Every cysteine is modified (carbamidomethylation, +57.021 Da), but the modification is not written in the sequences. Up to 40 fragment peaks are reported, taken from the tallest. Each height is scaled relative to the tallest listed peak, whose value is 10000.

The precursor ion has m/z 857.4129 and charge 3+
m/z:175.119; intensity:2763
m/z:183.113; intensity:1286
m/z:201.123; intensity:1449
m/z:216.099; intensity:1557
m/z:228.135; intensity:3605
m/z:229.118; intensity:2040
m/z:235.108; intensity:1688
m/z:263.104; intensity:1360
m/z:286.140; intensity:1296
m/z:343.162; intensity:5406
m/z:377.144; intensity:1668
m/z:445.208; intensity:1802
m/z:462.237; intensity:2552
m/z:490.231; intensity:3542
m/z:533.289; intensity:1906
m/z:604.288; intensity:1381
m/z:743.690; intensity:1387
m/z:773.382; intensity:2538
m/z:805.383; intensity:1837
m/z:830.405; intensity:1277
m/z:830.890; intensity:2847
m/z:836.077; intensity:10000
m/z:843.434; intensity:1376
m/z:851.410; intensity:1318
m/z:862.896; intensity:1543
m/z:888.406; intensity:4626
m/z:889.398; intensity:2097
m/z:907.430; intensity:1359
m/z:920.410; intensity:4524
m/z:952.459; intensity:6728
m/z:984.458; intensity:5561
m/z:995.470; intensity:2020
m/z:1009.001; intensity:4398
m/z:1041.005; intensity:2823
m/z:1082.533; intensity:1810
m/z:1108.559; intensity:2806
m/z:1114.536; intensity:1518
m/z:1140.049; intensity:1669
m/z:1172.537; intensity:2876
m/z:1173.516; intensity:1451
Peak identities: {"175.12": "y1", "805.38": "y12++", "862.90": "y13++", "920.41": "y14++", "984.46": "y15++", "1041.01": "y16++", "1114.54": "y17++", "228.14": "b3", "343.16": "b4", "490.23": "b5", "907.43": "y6-NH3", "773.38": "y12-CH4SO++", "888.41": "y14-CH4SO++", "952.46": "y15-CH4SO++", "1009.00": "y16-CH4SO++", "1082.53": "y17-CH4SO++", "462.24": "a5", "836.08": "precursor-CH4SO+++", "851.41": "precursor-H2O+++", "286.14": "int(GLD)"}
Candidate sequences:
1. GGLDFLKDDENINSQPFM(+15.99)RW(+15.99)R, 30%
2. GGLDFLKDDENINSQP(+15.99)FM(+15.99)RWR, 5%
3. anything else, 65%
Too few site-determining ions to place the modification firmly.
Observed mass: 2569.217 Da

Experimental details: The protease here was trypsin. The instrument in this experiment was Q Exactive.